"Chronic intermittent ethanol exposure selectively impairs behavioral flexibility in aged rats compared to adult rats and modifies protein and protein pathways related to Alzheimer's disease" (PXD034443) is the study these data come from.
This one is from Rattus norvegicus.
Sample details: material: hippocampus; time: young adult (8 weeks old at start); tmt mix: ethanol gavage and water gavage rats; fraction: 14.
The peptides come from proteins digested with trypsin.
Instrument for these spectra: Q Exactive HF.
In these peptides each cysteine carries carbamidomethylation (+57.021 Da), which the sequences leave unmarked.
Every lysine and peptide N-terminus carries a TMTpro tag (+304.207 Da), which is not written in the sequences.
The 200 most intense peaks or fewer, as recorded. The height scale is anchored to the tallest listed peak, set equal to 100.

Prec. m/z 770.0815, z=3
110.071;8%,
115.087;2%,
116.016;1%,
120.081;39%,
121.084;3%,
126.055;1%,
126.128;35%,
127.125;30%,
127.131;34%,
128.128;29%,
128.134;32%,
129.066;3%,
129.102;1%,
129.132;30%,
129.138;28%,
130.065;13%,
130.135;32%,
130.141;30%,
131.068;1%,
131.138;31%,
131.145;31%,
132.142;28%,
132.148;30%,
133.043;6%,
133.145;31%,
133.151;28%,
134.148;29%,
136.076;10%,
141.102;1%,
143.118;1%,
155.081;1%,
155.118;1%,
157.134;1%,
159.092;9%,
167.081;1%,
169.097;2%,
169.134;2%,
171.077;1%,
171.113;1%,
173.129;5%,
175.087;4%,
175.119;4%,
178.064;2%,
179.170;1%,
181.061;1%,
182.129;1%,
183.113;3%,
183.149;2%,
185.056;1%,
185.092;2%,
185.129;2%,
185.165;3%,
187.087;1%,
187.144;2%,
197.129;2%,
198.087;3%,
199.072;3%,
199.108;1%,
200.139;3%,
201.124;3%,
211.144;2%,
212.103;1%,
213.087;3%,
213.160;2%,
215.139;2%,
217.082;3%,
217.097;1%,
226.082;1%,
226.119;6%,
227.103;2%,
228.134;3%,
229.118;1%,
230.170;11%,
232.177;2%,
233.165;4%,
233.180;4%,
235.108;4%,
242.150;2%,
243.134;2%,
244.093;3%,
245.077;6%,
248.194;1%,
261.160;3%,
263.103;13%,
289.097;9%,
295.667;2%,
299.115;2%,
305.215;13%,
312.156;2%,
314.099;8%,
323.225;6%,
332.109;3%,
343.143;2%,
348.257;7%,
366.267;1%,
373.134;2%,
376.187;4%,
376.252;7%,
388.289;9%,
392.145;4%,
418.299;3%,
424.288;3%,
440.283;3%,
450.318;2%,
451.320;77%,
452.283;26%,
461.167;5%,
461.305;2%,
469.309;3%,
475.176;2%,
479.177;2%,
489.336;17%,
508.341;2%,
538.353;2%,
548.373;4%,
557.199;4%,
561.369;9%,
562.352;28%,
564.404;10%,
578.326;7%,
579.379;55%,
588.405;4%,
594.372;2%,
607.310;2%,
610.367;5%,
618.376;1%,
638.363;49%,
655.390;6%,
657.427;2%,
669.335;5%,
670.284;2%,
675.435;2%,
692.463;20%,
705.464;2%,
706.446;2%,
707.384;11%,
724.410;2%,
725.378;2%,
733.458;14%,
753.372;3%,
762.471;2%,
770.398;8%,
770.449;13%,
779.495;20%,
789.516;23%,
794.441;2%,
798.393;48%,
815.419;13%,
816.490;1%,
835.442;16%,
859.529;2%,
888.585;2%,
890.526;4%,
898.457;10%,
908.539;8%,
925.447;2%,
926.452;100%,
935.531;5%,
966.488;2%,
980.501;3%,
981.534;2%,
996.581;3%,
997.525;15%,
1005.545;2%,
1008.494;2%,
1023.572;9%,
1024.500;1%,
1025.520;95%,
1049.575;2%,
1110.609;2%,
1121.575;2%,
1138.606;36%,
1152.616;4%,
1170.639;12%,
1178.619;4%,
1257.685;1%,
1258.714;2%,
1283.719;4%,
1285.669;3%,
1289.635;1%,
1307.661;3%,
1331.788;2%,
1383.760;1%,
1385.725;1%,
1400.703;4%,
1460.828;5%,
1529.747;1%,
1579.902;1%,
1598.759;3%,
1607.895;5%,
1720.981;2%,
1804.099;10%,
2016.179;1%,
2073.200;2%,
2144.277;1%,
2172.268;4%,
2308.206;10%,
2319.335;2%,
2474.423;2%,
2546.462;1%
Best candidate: FWCQVIFDESLQK
Certainty: high
Next best: none found
Modifications: only the fixed ones
Theoretical neutral mass: 2307.2219 Da
Precursor mass error: +0.3 ppm
Explained intensity: 75%
Neutral mass: 2307.223 Da
Explained peaks:
b_4	926.452
b_5	1025.520
y_1	451.320
y_2	579.379
b_2	638.363
b_3	798.393
imm. F	120.081
b_6	1138.606
reporter	126.128
reporter	127.131
reporter	130.135
reporter	128.134
reporter	133.145
reporter	131.145
reporter	131.138
reporter	130.141
reporter	129.132
reporter	127.125
reporter	132.148
reporter	134.148
reporter	128.128
reporter	132.142
reporter	129.138
y_2-NH3	562.352
reporter	133.151
b_1	452.283
y_3	692.463
y_4	779.495
a_5	997.525
whole tag	305.215
int(FD)	263.103
y_7	1170.639
a_4	898.457
y_2-H2O	561.369
y_6	1023.572
imm. W	159.092
int(CQ)	289.097
int(DES-H2O)	314.099
y_5	908.539
imm. C(cam)	133.043
int(DE)	245.077
int(SL-CO)	173.129
a_2	610.367
int(IFD)	376.187
int(FD-CO)	235.108
y_8	1283.719
b_8	1400.703
int(FDE)	392.145
y_5-H2O	890.526
int(IF-CO)	233.165
y_7-H2O	1152.616
int(SL)	201.124
int(DES)	332.109
int(IF)	261.160
int(QV-CO)	200.139
imm. F iso1	121.084
int(SL-H2O)	183.113
int(QV)	228.134
b_7	1285.669
int(VI-CO)	185.165
b_10-H2O	1598.759
a_1	424.288
int(ES-H2O)	199.072
int(ES)	217.082
y_4-NH3	762.471
int(VI)	213.160
y_3-NH3	675.435
b_5-NH3	1008.494
a_6	1110.609
int(LQ)	242.150
int(WCQ)	475.176
b_6-NH3	1121.575
y_6-H2O	1005.545
int(FDES)	479.177
a_7	1257.685
b_9	1529.747